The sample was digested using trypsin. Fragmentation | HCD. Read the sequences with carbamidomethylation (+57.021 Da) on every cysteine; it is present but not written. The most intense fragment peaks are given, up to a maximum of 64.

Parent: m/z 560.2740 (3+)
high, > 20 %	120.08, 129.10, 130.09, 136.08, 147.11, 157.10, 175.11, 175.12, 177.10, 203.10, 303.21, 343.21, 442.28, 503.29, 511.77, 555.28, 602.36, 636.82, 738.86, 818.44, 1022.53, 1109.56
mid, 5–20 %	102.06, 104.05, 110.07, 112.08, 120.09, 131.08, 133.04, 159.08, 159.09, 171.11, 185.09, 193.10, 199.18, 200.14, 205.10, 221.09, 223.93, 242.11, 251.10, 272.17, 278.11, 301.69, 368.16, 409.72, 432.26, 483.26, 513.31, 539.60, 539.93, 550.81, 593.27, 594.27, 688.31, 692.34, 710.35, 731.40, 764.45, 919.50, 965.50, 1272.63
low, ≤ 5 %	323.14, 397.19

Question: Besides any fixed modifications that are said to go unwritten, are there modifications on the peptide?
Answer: No modifications to list.

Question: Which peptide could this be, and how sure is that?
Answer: TTGFYSGFSEVAEKR, probability 0.99

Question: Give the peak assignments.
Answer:
imm(E): 102.06
imm(F): 120.08
int. TG-CO: 131.08
imm(Y): 136.08
int. TG: 159.08
int. VA: 171.11
a2: 175.11
y1: 175.12
int. GF-CO: 177.10
b2-H2O: 185.09
b2: 203.10
int. GF: 205.10
b3-H2O: 242.11
int. YS: 251.10
y5++: 301.69
y2: 303.21
int. GFY: 368.16
y7++: 409.72
y3: 432.26
y8++: 483.26
y4: 503.29
y9++: 511.77
y10++: 555.28
y5: 602.36
y11++: 636.82
y12++: 710.35
y6: 731.40
y13++: 738.86
y7: 818.44
y8: 965.50
y9: 1022.53
y10: 1109.56
y11: 1272.63

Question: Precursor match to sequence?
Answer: The error is +0.2 ppm, given a calculated m/z of 560.2739.